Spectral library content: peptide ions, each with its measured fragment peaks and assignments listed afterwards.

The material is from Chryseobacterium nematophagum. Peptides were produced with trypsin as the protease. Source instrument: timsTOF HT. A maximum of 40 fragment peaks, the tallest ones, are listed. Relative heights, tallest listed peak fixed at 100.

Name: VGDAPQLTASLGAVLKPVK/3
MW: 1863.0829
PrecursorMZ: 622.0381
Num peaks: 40
272.125 7 b3
339.201 8 internal PQL
343.160 4 b4
343.235 20 y3
440.254 5 internal PQLT
471.328 14 y4
568.280 6 b6
579.307 7
582.297 7
584.417 19 y5
592.371 5 y12++
681.356 8 b7
683.480 10 y6
694.400 4
750.407 5
752.461 5 y15-H2O++
754.521 13 y7
764.397 9 b8-H2O
782.409 5 b8
811.543 44 y8
839.469 5
841.536 16
924.624 13 y9
940.473 5 b10
1011.660 23 y10
1082.696 20 y11
1127.626 5
1183.742 12 y12
1243.724 5
1296.832 17 y13
1407.874 9 y14-NH3
1424.886 11 y14
1486.903 5
1503.926 17 y15-H2O
1503.933 5
1521.938 100 y15
1592.977 10 y16
1707.996 7 y17
1747.011 5 y18-H2O
1765.026 21 y18
Confidence: 0.99